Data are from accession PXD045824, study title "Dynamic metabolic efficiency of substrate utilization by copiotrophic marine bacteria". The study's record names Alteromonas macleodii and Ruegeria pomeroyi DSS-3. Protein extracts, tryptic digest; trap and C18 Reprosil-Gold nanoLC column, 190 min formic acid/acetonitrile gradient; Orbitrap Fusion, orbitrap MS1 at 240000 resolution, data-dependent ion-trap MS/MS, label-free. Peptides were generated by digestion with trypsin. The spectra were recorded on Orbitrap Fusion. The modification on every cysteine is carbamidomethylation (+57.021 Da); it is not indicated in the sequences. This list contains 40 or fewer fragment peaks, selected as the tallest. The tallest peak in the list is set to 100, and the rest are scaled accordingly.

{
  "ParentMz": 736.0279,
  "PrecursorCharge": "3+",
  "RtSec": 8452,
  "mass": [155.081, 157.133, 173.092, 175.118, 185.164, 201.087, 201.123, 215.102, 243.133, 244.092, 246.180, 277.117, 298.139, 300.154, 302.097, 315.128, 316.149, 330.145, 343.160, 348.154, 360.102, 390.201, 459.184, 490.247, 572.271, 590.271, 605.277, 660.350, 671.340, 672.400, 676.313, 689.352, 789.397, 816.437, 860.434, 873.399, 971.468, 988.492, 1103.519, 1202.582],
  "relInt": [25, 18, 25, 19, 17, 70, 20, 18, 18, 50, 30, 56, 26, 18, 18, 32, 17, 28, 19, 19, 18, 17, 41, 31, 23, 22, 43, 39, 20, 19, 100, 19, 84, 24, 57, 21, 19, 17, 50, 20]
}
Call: EAFELVDSLVDQALADDEVK, probability 99%
Modified residues: none; Precursor error: -3.2 ppm; Explained intensity: 85%; Species: Ruegeria pomeroyi
Annotated peaks:
* 173.092 = a2
* 201.087 = b2
* 201.123 = internal SL
* 215.102 = internal VD
* 243.133 = internal EL
* 244.092 = internal DQ
* 246.180 = y2
* 277.117 = internal FE
* 298.139 = internal DSL-H2O
* 300.154 = internal LAD
* 302.097 = internal ADD
* 315.128 = internal DQA
* 316.149 = internal DSL
* 330.145 = b3-H2O
* 343.160 = internal VDQ
* 348.154 = b3
* 360.102 = internal DDE
* 390.201 = internal FEL
* 459.184 = b4-H2O
* 490.247 = y4
* 572.271 = b5-H2O
* 605.277 = y5
* 671.340 = b6-H2O
* 676.313 = y6
* 689.352 = b6
* 789.397 = y7
* 860.434 = y8
* 873.399 = b8-H2O
* 971.468 = y9-NH3
* 988.492 = y9
* 1103.519 = y10
* 1202.582 = y11